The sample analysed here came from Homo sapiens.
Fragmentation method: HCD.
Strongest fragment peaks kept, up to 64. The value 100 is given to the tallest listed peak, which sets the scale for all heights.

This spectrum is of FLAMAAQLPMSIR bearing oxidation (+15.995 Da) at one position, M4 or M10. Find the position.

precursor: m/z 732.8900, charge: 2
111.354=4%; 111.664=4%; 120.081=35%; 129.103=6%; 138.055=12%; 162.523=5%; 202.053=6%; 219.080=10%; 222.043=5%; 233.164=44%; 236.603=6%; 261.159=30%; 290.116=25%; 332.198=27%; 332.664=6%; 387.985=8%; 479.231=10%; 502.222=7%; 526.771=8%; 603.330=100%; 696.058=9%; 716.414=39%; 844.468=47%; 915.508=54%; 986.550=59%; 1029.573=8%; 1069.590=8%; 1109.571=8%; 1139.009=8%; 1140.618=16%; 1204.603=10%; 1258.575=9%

The peptide is FLAM(ox)AAQLPMSIR; the site is M4. The signal assigned to y5 at 603.330, y8 at 915.508 and y9 at 986.550 is compatible with M4 and not with M10.

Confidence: confident, 99%
Identified fragments: {"immonium F": 120.081, "internal AM(ox)": 219.080, "a2": 233.164, "b2": 261.159, "internal AM(ox)A": 290.116, "b3": 332.198, "b4": 479.231, "y5": 603.330, "y6": 716.414, "y7": 844.468, "y8": 915.508, "y9": 986.550, "y11-CH4SO": 1140.618, "y11": 1204.603}